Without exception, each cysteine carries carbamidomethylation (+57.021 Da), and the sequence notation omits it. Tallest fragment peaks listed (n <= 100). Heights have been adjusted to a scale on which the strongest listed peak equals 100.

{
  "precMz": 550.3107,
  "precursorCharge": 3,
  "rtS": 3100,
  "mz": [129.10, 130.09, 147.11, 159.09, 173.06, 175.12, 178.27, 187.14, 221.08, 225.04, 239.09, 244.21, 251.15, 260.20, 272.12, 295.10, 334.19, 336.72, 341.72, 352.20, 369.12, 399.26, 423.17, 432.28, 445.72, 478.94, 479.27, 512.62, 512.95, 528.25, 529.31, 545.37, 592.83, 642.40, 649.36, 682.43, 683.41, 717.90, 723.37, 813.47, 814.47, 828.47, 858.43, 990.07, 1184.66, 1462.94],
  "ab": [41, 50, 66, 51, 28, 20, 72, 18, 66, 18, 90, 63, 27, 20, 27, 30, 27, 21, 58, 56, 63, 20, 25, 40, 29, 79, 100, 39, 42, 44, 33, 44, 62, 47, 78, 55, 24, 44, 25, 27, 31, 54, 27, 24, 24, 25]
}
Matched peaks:
* 129.10 = y1-H2O
* 130.09 = y1-NH3
* 147.11 = y1
* 187.14 = a2
* 260.20 = y2
* 334.19 = b3-H2O
* 341.72 = y6 2+
* 352.20 = b3
* 399.26 = internal-LTAL
* 432.28 = y4
* 478.94 = y13 3+
* 479.27 = y13 3+ 13C
* 512.62 = y14 3+
* 512.95 = y14 3+ 13C
* 545.37 = y5
* 592.83 = y11 2+
* 649.36 = y12 2+
* 682.43 = y6
* 717.90 = y13 2+
* 723.37 = b7
* 813.47 = y7
* 1184.66 = y11
Assignment: ITHLGNSLMHLTALK
Match confidence: very high, 99%
Molecular formula: C73H125N21O20S
Calculated monoisotopic mass: 1647.9130 Da
Error: -1.7 ppm
Intensity explained: 52%
Bond coverage: 11 of 14
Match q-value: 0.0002
Protein match: Centrosomal protein of 72 kDa (Cep72, Q9D3R3)
Protein positions: 42-56
Protein's organism: Mus musculus
Precursor neutral mass: 1647.910 Da

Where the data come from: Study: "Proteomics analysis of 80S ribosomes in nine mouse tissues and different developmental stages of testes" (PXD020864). The sample under study is from Mus musculus. Peptides were generated by digestion with trypsin. Instrument = Orbitrap Fusion Lumos; fragmentation = HCD.